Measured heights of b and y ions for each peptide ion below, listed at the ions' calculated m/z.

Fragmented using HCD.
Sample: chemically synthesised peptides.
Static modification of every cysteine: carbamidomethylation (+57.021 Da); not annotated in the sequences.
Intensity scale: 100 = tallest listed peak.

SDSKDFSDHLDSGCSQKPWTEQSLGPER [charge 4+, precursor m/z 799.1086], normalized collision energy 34
175.119,28% y1
203.066,24% b2
401.214,13% y3
458.230,46% y8^2
458.236,46% y4
510.207,29% b9^2
533.220,14% b5
566.749,8% b10^2
571.320,19% y5
624.262,17% b11^2
650.320,28% y11^2
658.352,38% y6
680.289,12% b6
714.367,14% y12^2
771.362,10% y20^3
786.410,32% y7
882.348,19% b8
901.928,7% y15^2
915.453,28% y8
926.080,12% y24^3
930.439,15% y16^2
973.955,6% y17^2
1016.501,54% y9
1019.406,11% b9
1031.468,15% y18^2
1132.491,9% b10
1202.580,22% y10
1299.633,100% y11
1427.728,8% y12

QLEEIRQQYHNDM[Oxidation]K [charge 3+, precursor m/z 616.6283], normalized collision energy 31
147.113,37% y1
242.150,14% b2
294.148,88% y2
330.642,8% y5^2
371.193,5% b3
409.175,5% y3
412.174,3% y6^2
449.243,3% b7^2
523.218,19% y4
594.804,4% b9^2
660.277,23% y5
663.333,3% b10^2
674.825,37% y10^2
720.355,5% b11^2
739.346,32% y11^2
777.868,17% b12^2
803.868,100% y12^2
823.340,7% y6
851.386,7% b13^2
860.410,27% y13^2

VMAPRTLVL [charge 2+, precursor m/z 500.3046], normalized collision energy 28
132.102,17% y1
231.116,41% b2
231.170,8% y2
302.153,8% b3
328.681,1% b6^2
349.732,2% y6^2
385.223,5% b7^2
434.757,2% b8^2
450.770,1% y8^2
555.307,1% b5
601.403,1% y5
656.355,2% b6
698.456,54% y6
769.493,100% y7
868.507,25% b8
900.534,25% y8

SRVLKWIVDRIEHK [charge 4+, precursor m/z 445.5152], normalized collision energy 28
147.113,60% y1
244.140,9% b2
284.172,15% y2
292.698,5% b5^2
343.209,18% b3
385.737,51% b6^2
399.217,20% y6^2
399.224,20% y9^3
441.923,5% y10^3
442.279,18% b7^2
448.751,58% y7^2
456.293,95% b4
499.296,15% b12^3
505.293,100% y8^2
544.983,24% b13^3
584.388,92% b5
598.333,89% y9^2
662.380,11% y10^2
748.441,31% b12^2
896.495,9% y7

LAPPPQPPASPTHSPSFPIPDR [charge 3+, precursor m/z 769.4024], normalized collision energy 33
175.119,25% y1
282.181,25% b3
379.234,9% b4
387.199,11% y3
464.748,7% y8^2
508.264,5% y9^2
597.336,24% y5
604.345,5% b6
689.859,5% b14^2
738.386,3% b15^2
744.404,8% y6
803.405,14% y15^2
831.436,9% y7
851.931,100% y16^2
928.489,63% y8
964.487,15% y18^2
1013.013,40% y19^2
1015.521,23% y9
1152.580,5% y10
1350.680,10% y12
1702.855,6% y16

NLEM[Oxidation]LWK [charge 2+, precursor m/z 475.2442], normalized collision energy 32
147.113,30% y1
228.134,23% b2
333.192,55% y2
357.177,6% b3
418.223,5% y6^2
446.276,20% y3
504.212,4% b4
593.312,34% y4
617.296,1% b5
722.354,100% y5
835.438,13% y6

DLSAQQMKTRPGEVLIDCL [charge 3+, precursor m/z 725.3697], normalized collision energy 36
132.102,94% y1
229.118,78% b2
292.133,100% y2
316.150,28% b3
387.187,15% b4
407.159,24% y3
502.247,7% b9^2
515.246,14% b5
580.298,15% b10^2
657.335,19% b12^2
721.856,37% b13^2
771.391,64% b14^2
827.933,100% b15^2
884.475,28% b16^2
929.979,26% y16^2
941.988,69% b17^2

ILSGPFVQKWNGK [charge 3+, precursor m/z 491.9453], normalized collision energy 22
147.113,1% y1
204.134,1% y2
227.175,11% b2
314.207,1% b3
318.177,1% y3
504.257,1% y4
552.303,3% y9^2
580.814,4% y10^2
624.330,100% y11^2
632.352,1% y5
680.872,20% y12^2
760.410,1% y6
859.478,1% y7
1006.547,1% y8

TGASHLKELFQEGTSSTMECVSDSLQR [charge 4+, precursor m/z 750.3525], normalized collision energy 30
159.076,1% b2
175.119,8% y1
230.114,1% b3
303.178,5% y2
402.714,1% y7^2
416.262,3% y3
454.204,1% b5
482.729,3% y8^2
503.294,17% y4
567.289,3% b6
606.822,1% b11^2
618.321,18% y5
671.344,5% b12^2
699.854,2% b13^2
705.353,74% y6
750.378,100% b14^2
793.894,6% b15^2
804.421,25% y7
837.410,6% b16^2
887.934,10% b17^2
937.510,2% b9
947.445,2% y25^3
953.454,8% b18^2
964.452,17% y8
966.452,2% y26^3
1017.975,8% b19^2
1093.494,8% y9
1212.637,2% b11